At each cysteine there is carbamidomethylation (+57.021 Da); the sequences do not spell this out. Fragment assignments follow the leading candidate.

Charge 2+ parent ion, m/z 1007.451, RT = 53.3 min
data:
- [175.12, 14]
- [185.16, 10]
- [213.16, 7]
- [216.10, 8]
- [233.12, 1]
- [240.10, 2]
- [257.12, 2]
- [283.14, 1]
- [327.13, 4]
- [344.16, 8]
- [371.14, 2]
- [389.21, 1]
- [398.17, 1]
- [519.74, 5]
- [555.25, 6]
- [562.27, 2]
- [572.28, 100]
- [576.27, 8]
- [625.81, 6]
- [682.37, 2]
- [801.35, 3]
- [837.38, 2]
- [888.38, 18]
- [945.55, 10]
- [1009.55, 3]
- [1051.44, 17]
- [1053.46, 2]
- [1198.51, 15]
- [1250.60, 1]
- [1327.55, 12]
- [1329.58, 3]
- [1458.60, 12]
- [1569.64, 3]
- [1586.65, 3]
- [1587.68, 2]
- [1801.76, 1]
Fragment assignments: y1 +R = 175.12; y5 = 572.28; y7 +ND = 801.35; y8 +S = 888.38; y9 +Y = 1051.44; y10 +F = 1198.51; y11 +E = 1327.55; y12 +M = 1458.60; y13 +Q = 1586.65; y15 +SQ = 1801.76; b2 +VL = 213.16; y3-NH3 = 344.16; y5-NH3 = 555.25; y13-NH3 = 1569.64; a2 = 185.16; int(SQ) = 216.10; int(QQ) = 257.12; int(PNA) = 283.14; int(NDP) = 327.13; int(DPNA) = 398.17
Peptide call: VLSQQMEFYSNDPNADR (confidence 0.99)
Chemical formula: C85H128N24O31S
Monoisotopic mass: 2012.8898 Da
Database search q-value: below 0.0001
Order not shown by the fragments: V1-L2, S3-Q4, N11-D12, P13-D16

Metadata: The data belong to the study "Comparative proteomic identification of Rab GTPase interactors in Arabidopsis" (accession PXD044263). The sample under study is from Arabidopsis thaliana. Recorded for this sample: strain: Col-0; material: roots; treatment: naphthyl acetic acid; dose: 5 µM; time: 3 days after treatment (17 days growth); medium: 0.3x Murashige and Skoog, 1% sucrose, liquid; extract: anti-GFP co-immunoprecipitation of crosslinked microsomes. enzyme=trypsin. The experiment used Q Exactive as its mass spectrometer.